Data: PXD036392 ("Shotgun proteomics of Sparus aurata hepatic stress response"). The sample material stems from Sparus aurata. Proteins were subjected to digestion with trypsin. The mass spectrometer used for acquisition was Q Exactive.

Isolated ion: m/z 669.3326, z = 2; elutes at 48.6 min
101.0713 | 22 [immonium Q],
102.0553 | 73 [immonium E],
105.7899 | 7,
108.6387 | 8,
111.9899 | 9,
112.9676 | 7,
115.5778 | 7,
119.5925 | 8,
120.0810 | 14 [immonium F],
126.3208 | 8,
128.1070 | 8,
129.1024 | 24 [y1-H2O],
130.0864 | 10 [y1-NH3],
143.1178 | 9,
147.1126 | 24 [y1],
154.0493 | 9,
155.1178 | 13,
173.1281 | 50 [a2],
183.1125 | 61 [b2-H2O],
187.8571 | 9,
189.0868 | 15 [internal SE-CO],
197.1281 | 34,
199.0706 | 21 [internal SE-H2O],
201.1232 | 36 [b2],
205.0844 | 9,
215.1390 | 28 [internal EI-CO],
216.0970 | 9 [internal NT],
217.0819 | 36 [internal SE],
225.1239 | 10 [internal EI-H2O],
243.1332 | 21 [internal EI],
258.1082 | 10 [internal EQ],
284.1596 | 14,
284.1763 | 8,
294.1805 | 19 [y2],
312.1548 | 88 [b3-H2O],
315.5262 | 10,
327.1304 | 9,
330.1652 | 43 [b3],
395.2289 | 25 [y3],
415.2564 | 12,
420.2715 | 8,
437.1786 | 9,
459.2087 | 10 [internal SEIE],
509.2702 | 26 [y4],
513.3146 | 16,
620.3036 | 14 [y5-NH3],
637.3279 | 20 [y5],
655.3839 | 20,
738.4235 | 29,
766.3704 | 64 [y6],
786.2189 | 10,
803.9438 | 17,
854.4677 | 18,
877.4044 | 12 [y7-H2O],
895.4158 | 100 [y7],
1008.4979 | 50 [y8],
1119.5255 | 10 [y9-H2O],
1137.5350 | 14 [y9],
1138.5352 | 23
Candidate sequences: {"LSEIEEQNTFK": "99%"}
Chemical formula: C58H92N14O22
Monoisotopic mass: 1336.6511 Da
Error: -0.3 ppm
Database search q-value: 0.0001
Organism: Sparus aurata
Neutral mass: 1336.651 Da
Residues the ladder does not order: L1-S2